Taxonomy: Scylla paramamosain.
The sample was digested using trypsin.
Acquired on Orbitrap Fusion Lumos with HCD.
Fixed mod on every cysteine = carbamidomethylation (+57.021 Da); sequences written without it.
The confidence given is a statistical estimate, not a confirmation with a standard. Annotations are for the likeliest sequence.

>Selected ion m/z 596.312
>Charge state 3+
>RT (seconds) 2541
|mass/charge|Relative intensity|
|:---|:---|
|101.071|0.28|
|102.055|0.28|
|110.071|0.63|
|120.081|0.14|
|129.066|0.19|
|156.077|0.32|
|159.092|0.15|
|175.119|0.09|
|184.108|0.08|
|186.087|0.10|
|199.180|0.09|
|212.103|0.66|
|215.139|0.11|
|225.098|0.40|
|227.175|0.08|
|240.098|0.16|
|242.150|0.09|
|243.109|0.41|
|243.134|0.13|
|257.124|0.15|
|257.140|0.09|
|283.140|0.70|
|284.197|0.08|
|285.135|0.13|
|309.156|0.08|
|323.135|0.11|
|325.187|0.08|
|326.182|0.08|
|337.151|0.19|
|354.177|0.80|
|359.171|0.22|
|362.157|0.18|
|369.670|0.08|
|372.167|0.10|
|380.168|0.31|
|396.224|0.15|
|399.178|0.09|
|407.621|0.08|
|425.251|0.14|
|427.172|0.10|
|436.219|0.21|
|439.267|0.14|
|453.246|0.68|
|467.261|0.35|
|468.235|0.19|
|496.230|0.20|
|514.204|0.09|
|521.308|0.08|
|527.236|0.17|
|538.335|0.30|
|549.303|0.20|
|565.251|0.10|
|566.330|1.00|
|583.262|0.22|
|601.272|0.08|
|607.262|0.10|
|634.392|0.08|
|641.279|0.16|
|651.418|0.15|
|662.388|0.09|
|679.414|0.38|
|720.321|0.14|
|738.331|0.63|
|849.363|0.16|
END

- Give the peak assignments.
  566.33 b6 | 354.18 internal-PNAA | 283.14 internal-PNA | 453.25 internal-PNAAV | 212.10 internal-PN | 110.07 imm(H) | 738.33 y6 | 243.11 y2 | 225.10 y2-H2O | 679.41 b7 | 467.26 b5 | 156.08 y1 | 380.17 y3 | 538.34 a6 | 102.06 imm(E) | 101.07 imm(Q) | 359.17 internal-PNF | 583.26 internal-PNFHS | 496.23 internal-PNFH | 549.30 b6-NH3 | 362.16 y3-H2O | 527.24 y4 | 849.36 y7-NH3 | 641.28 y5 | 257.12 internal-NAA | 651.42 a7 | 396.22 b4 | 120.08 imm(F) | 720.32 y6-H2O | 439.27 a5 | 285.14 internal-FH | 243.13 internal-LE | 215.14 internal-LE-CO | 372.17 internal-FHS | 186.09 internal-NA | 399.18 internal-NFH | 257.14 internal-FH-CO | 199.18 internal-LL-CO | 242.15 internal-AAV | 662.39 b7-NH3 | 227.18 internal-LL | 369.67 y6²⁺ | 184.11 internal-PN-CO | 284.20 internal-AVL | 325.19 b3

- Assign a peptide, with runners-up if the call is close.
  IPNAAVLLEQPNFHSH [near certain]

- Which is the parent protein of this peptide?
  Tyrosinase copper-binding domain-containing protein (O3P69_004988, A0AAW0UDF1), residues 639 to 654; number of other genes with the same peptide: 1.

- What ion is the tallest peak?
  The signal at m/z 566.330 corresponds to b6, namely the first 6 residues (IPNAAV), charge 1+.